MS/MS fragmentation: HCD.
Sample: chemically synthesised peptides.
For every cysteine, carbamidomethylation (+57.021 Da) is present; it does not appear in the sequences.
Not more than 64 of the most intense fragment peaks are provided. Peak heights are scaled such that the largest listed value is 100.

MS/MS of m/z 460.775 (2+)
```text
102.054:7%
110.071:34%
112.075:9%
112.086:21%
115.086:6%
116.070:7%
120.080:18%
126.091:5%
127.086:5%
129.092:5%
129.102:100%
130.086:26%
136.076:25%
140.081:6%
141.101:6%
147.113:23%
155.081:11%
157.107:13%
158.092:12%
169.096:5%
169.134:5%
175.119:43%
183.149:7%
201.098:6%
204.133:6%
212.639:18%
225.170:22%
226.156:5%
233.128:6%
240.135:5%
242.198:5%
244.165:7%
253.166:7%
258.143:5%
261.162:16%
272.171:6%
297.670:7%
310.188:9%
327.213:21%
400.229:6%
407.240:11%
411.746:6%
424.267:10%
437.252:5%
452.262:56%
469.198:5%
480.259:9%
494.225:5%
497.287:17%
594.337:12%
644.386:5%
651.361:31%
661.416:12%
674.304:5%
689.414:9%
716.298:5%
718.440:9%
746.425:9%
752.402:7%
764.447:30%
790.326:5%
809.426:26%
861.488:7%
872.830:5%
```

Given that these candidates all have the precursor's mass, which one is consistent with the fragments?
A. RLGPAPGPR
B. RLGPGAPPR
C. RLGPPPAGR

Answer: C (RLGPPPAGR).

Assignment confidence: 0.99
Assigned peaks:
y1: 175.119
y4: 400.229
y5: 497.287
y6: 594.337
y6++: 297.670
y7: 651.361
y8: 764.447
b3: 327.213
b4: 424.267
b4++: 212.639
b5++: 261.162
b7: 689.414
b8: 746.425
y1-H2O: 157.107
y1-NH3: 158.092
y5-NH3: 480.259
b2-NH3: 253.166
b3-NH3: 310.188
b4-NH3: 407.240
a2: 242.198
a7: 661.416
a8: 718.440
parent-NH3++: 452.262
R-NH3 immonium: 112.086